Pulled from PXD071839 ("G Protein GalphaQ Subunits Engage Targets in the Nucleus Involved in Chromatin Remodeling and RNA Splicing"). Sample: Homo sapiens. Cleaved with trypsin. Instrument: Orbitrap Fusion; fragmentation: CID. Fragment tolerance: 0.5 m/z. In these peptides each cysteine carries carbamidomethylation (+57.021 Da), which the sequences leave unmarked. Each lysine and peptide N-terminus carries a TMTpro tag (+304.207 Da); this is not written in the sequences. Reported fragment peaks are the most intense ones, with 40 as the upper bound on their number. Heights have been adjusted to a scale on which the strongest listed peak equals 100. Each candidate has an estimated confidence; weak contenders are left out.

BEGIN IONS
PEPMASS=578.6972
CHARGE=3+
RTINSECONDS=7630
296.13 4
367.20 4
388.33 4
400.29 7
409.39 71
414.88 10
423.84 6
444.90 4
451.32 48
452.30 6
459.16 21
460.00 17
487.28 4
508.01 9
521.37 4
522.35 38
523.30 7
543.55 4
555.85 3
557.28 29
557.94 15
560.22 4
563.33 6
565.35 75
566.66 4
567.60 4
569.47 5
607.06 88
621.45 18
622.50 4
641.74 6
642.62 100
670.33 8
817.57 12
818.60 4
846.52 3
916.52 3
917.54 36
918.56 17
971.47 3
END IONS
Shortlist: {"VMPTLAPVVAK": "very high, 99%"}
Modified residues: only the fixed ones
Formula: C68[13C]14H142N14[15N]4O19S
Bond coverage: 6 of 10
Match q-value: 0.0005
From protein: MAX gene-associated protein (MGA, Q8IWI9)
Species: Homo sapiens
Precursor neutral mass: 1733.070 Da
Order not shown by the fragments: V1-L5
Peaks accounted for: y1 451.32 | y2 522.35 | y3 621.45 | y5 817.57 | y5²⁺ 409.39 | y6²⁺ 444.90 | b5 846.52 | b5²⁺ 423.84 | b6 917.54 | b6²⁺ 459.16 | b7²⁺ 508.01 | b8²⁺ 557.28 | b9²⁺ 607.06 | b10²⁺ 642.62 | b5-H2O²⁺ 414.88 | y1 13C 452.30 | y2 13C 523.30 | y3 13C 622.50 | y5 13C 818.60 | b6 13C 918.56